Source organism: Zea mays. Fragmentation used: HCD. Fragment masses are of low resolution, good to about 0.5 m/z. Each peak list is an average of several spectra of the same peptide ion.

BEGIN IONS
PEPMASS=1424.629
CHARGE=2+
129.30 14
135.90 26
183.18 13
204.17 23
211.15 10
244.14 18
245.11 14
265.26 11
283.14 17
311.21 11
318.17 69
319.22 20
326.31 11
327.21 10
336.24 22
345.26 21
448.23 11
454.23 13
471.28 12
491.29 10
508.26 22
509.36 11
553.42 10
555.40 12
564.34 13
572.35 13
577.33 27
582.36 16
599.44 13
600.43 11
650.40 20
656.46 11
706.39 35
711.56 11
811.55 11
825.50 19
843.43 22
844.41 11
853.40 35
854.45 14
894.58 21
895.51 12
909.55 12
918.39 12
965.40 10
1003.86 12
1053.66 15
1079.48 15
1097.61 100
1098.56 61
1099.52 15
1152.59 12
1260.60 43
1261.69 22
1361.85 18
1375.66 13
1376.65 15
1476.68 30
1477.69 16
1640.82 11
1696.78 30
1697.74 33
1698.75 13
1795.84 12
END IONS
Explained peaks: 204.17 is y2 | 318.17 is b3-H2O | 319.22 is y3 | 336.24 is b3 | 448.23 is y4 | 471.28 is a4 | 572.35 is a5 | 577.33 is y5 | 582.36 is b5-H2O | 706.39 is y6 | 811.55 is y13-H2O²⁺ | 825.50 is b7-H2O | 843.43 is b7 | 844.41 is b7+i | 853.40 is y7 | 854.45 is y7+i | 1053.66 is b9 | 1079.48 is y9-H2O | 1097.61 is y9 | 1098.56 is y9+i | 1152.59 is b10 | 1260.60 is y10 | 1261.69 is y10+i | 1375.66 is y11 | 1476.68 is y12 | 1477.69 is y12+i | 1696.78 is y14 | 1697.74 is y14+i | 1795.84 is y15
Shortlist:
* STFYTQDPIVGYTDYPFFEEEDGK (99%)
Chemical formula: C132H178N26O45 | Calculated monoisotopic mass: 2847.2439 Da | Matched intensity: 61% | Bond coverage: 14 of 23 | Order not fixed by the main ion series: S1-F3, Y4-D7, P8-I9, G11-Y12, P16-F17, G23-K24